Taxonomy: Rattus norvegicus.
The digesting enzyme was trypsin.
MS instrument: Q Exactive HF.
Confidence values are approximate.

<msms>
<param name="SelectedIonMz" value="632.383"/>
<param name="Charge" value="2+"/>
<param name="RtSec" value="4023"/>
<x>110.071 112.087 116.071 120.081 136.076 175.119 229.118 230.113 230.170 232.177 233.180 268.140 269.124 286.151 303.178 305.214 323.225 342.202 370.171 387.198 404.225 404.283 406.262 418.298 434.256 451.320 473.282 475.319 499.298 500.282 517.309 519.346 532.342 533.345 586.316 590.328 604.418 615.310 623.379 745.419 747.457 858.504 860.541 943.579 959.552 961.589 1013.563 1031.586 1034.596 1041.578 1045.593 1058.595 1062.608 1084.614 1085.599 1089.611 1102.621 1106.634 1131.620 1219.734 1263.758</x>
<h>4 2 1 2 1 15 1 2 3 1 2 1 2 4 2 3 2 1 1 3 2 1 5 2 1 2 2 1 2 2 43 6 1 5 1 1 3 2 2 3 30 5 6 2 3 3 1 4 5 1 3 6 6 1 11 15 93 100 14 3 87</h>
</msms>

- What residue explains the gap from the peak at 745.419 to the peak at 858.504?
  A residue mass of 113.084, that of leucine or isoleucine (L/I), matches the observed gap of 113.085.

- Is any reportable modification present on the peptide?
  Yes, a TMTpro tag on the N-terminus.

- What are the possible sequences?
  [TMTpro]-TLLDLTQR - 0.99

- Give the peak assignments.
  112.087 immonium R-NH3 | 175.119 y_1 | 286.151 y_2-NH3 | 303.178 y_2 | 305.214 whole tag | 342.202 int. LLD | 387.198 y_3-NH3 | 404.225 y_3 | 406.262 b_1 | 499.298 y_4-H2O | 500.282 y_4-NH3 | 517.309 y_4 | 519.346 b_2 | 615.310 y_5-NH3 | 623.379 parent-H2O 2+ | 745.419 y_6 | 747.457 b_4 | 858.504 y_7 | 860.541 b_5 | 943.579 b_6-H2O | 961.589 b_6 | 1263.758 parent

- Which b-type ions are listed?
  b1, b2, b4, b5 and b6.